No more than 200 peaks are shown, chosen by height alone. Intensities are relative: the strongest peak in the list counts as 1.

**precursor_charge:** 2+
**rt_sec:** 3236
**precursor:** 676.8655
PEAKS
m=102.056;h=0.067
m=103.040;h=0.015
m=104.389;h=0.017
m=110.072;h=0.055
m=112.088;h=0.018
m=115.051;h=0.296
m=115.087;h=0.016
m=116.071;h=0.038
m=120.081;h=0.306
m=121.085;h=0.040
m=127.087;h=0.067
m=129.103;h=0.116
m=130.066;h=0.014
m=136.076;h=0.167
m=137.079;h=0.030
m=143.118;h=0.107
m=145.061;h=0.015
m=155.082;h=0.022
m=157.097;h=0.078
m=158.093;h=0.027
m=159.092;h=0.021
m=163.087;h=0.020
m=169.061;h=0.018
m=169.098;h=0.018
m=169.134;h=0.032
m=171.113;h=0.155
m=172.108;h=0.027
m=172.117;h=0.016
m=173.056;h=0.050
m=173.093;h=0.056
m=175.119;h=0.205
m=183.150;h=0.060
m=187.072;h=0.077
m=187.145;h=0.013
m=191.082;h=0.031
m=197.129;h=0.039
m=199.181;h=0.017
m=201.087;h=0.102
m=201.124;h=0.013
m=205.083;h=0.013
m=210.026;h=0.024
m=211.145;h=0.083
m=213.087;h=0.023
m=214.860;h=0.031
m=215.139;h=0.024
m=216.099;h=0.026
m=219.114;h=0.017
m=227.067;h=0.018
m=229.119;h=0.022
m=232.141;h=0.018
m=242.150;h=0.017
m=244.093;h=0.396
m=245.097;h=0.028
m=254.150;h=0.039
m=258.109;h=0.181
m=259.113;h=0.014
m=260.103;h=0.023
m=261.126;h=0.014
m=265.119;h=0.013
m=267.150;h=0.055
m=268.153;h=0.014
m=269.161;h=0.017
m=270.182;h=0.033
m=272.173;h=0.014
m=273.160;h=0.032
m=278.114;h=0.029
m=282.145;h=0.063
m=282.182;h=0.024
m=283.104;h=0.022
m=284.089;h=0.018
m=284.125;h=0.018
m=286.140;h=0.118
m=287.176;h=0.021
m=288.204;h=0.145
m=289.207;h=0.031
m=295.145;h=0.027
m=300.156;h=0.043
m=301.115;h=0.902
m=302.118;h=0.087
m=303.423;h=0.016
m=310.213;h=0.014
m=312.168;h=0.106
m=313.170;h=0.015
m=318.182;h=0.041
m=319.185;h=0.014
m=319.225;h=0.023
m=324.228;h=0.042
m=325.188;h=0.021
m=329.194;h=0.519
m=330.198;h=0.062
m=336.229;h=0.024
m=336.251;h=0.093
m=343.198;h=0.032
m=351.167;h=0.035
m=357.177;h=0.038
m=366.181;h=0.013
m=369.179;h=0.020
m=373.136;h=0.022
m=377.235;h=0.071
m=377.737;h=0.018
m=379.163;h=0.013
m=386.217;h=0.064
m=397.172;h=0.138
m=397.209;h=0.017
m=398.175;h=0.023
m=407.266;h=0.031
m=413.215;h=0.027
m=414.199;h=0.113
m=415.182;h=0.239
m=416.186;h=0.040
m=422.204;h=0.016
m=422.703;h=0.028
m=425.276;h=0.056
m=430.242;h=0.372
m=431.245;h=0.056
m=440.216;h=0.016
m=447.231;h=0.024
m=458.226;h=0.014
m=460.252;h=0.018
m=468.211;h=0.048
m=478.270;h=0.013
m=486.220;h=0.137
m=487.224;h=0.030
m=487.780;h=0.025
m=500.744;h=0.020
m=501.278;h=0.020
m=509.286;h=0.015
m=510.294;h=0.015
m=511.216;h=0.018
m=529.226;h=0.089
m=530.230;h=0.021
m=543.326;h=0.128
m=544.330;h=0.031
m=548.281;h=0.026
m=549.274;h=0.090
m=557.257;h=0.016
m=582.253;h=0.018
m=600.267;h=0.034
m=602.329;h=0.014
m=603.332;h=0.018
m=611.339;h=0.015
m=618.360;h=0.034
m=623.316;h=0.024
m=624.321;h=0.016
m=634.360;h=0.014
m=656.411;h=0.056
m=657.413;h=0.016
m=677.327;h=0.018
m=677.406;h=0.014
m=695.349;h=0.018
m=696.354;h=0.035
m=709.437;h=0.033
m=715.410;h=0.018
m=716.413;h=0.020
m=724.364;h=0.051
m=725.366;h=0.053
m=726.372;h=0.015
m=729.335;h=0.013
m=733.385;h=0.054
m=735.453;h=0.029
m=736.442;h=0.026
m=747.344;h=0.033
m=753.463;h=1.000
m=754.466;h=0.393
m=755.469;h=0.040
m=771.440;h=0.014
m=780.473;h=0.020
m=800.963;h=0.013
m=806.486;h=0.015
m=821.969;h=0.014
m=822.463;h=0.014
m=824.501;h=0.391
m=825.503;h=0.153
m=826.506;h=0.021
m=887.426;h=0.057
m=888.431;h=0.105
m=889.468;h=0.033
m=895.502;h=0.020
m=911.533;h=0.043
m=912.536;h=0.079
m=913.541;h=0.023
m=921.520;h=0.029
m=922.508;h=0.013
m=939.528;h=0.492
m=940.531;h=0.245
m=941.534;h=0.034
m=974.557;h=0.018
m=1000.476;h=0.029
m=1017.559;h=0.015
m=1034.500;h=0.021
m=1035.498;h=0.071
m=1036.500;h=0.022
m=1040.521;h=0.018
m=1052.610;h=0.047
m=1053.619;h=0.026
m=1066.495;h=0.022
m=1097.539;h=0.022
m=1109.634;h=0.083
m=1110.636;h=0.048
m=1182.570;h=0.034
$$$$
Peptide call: [Carbamyl]-AEGLDAPLLTPGR
Confidence: 85%
Runners-up: none of these (prob. 15%)
Mods: carbamylation on the N-terminus; Elemental formula: C58H97N17O20; Monoisotopic mass: 1351.7096 Da; Explained intensity: 65%; Backbone bonds with an ion: 12 of 12; Neutral mass: 1351.716 Da; Residues whose order the peaks leave open: none
Peak labels: imm E (102.056); imm R-NH3 (112.088); b(1) (115.051); int. PG-CO (127.087); int. GL-CO (143.118); int. PG (155.082); y(1)-NH3 (158.093); int. EG-H2O (169.061); int. AP (169.098); int. GL (171.113); int. GL iso1 (172.117); y(1) (175.119); int. PL-CO (183.150); int. EG (187.072); int. LT-CO (187.145); int. LT-H2O (197.129); int. LD-CO (201.124); int. PL (211.145); int. LT (215.139); a(2) (216.099); int. LD (229.119); y(2) (232.141); b(2) (244.093); b(2) iso1 (245.097); int. EGL-H2O (282.145); int. APL (282.182); b(3)-H2O (283.104); int. DAP (284.125); int. GLD (286.140); int. EGL (300.156); b(3) (301.115); b(3) iso1 (302.118); y(3)-NH3 (312.168); y(3)-NH3 iso1 (313.170); int. PLL (324.228); y(3) (329.194); y(3) iso1 (330.198); int. GLDA (357.177); y(7)²⁺ (377.235); y(7)²⁺ iso1 (377.737); int. LDAP (397.209); y(4)-NH3 (413.215); b(4) (414.199); int. EGLD (415.182); int. EGLD iso1 (416.186); int. PLLT (425.276); y(4) (430.242); y(4) iso1 (431.245); b(5)-H2O (511.216); b(5) (529.226); b(5) iso1 (530.230); y(5) (543.326); y(5) iso1 (544.330); b(6)-H2O (582.253); b(6) (600.267); y(6) (656.411); y(6) iso1 (657.413); y(7)-H2O (735.453); y(7)-NH3 (736.442); y(7) (753.463); y(7) iso1 (754.466); y(7) iso2 (755.469); y(8)-H2O (806.486); y(8) (824.501); y(8) iso1 (825.503); y(8) iso2 (826.506); y(9)-H2O (921.520); y(9)-NH3 (922.508); y(9) (939.528); y(9) iso1 (940.531); y(9) iso2 (941.534); y(10) (1052.610); y(10) iso1 (1053.619); y(11) (1109.634); y(11) iso1 (1110.636)

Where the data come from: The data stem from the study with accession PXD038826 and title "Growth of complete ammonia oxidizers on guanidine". Sample: Candidatus Nitrospira inopinata. Digested with trypsin. Which instrument and fragmentation? Q Exactive HF and HCD.